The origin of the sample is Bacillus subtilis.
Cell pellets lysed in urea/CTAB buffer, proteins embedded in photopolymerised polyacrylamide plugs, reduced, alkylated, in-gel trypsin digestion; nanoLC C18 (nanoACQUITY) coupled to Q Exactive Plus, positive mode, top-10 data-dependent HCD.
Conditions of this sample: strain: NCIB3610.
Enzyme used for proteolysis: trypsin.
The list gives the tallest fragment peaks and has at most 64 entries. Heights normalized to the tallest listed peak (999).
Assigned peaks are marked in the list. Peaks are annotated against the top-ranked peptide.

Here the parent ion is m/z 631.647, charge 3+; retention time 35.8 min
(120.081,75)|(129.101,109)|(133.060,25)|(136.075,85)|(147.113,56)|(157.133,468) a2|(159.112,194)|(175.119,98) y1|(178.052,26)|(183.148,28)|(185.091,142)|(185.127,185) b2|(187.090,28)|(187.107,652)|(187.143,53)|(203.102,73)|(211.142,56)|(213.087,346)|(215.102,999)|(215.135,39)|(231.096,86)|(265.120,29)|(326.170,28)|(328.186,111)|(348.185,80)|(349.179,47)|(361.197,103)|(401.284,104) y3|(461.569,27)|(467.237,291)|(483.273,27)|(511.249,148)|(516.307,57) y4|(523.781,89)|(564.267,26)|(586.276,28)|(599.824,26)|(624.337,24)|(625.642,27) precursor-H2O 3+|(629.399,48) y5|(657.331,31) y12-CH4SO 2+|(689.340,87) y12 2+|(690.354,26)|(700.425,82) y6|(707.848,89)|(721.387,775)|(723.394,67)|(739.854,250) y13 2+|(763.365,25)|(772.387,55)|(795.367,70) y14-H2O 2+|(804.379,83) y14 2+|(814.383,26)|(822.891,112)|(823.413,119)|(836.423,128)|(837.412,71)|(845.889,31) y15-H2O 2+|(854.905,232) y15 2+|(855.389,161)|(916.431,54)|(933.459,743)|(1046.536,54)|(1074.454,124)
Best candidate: ALTETDGDM(ox)DKAIDLLR - high
Modifications: oxidation on M9
Bonds covered: 9 of 16
Species: Bacillus subtilis
Measured neutral mass: 1891.919 Da